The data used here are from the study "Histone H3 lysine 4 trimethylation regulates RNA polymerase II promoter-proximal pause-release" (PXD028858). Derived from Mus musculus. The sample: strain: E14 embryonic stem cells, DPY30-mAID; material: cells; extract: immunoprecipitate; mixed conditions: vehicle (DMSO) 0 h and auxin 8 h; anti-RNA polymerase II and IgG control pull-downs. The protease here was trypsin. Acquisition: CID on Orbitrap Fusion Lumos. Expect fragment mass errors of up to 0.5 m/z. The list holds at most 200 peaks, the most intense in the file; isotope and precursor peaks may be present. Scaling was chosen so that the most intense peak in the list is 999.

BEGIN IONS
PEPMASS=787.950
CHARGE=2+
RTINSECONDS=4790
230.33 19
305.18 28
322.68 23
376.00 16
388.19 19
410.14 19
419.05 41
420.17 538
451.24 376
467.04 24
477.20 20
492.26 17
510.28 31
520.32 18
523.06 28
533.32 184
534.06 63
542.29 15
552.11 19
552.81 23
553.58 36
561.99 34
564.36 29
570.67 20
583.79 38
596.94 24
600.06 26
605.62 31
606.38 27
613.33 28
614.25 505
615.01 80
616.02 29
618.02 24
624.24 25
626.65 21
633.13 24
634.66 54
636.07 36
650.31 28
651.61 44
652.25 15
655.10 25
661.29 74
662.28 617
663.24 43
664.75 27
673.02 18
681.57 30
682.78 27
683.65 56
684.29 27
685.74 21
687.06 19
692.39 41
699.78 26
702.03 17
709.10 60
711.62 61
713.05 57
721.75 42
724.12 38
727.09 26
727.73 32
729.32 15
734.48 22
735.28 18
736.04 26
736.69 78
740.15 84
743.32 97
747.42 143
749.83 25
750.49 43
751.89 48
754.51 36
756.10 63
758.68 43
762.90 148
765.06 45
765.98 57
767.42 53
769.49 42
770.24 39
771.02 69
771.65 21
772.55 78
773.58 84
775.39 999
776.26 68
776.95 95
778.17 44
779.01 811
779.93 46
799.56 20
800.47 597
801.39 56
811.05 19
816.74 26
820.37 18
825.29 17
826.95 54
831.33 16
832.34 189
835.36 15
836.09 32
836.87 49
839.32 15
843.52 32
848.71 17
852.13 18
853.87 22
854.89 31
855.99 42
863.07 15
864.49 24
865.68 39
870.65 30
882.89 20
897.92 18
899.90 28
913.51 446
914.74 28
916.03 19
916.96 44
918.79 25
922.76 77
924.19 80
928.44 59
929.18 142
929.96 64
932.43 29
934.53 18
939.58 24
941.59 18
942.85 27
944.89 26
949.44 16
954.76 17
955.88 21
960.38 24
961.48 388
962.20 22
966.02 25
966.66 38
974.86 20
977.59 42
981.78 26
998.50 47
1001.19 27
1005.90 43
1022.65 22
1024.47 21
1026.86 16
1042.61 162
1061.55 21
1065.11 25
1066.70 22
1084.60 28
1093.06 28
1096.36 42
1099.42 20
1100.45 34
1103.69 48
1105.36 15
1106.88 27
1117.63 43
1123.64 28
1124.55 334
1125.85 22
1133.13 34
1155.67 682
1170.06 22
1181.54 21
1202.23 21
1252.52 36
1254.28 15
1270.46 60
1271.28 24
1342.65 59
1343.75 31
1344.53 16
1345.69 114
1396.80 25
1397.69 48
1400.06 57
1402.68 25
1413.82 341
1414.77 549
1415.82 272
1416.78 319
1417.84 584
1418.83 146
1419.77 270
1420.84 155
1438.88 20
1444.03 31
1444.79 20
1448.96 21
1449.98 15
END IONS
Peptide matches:
  [+304.2071]-DLEIGEYK[+304.2071] (confidence 0.99)
Modified residues: a TMTpro tag on the N-terminus and a TMTpro tag on K8
Formula: C59[13C]14H117N11[15N]4O22
Theoretical neutral mass: 1573.8849 Da
Cleavages seen: 7 of 7
Protein's organism: Mus musculus
Neutral mass: 1573.885 Da
Order taken from the database: none
Ions assigned: b1 (420.17); y1 (451.24); b2 (533.32); y2 (614.25); b3 (662.28); b3 isotope (663.24); y3 (743.32); a4 (747.42); b4 (775.39); b4 isotope (776.26); parent-H2O(2+) (779.01); y4 (800.47); y4 isotope (801.39); b5 (832.34); y5 (913.51); b6 (961.48); y6 (1042.61); b7 (1124.55); y7 (1155.67)